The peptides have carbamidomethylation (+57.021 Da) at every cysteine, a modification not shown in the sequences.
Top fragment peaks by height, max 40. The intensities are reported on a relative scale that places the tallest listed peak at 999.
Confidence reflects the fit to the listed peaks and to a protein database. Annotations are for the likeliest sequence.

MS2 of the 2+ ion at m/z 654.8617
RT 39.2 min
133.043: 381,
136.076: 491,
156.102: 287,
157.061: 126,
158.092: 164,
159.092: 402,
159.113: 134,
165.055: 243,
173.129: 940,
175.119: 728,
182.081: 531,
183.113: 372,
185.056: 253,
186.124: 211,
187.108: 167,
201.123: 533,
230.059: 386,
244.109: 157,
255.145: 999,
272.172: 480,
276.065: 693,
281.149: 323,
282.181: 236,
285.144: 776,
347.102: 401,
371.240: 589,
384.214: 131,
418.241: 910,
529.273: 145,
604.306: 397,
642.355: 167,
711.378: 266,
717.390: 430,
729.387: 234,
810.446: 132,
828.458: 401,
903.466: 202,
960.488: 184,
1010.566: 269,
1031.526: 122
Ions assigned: 182.081 y1 +Y, 281.149 y2 +V, 186.124 b2 +GK, 529.273 b6, 642.355 b7 +L, 729.387 b8 +S, 828.458 b9 +V, 711.378 b8-H2O, 810.446 b9-H2O, 1010.566 b11-H2O, 136.076 imm(Y)
Proposed peptide: GKGQGTLSVVTVY (confidence 0.99)
Modified residues: none
Share of listed intensity explained: 21%
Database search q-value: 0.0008

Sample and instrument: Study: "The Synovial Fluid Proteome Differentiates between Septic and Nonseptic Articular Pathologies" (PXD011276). Sample from Equus caballus. Experimental condition: material: synovial fluid; health: healthy; collection: post mortem, abattoir; extract: ProteoMiner low-abundance protein enrichment, on-bead tryptic digest. The proteins were cleaved with trypsin. Acquisition instrument: Q Exactive.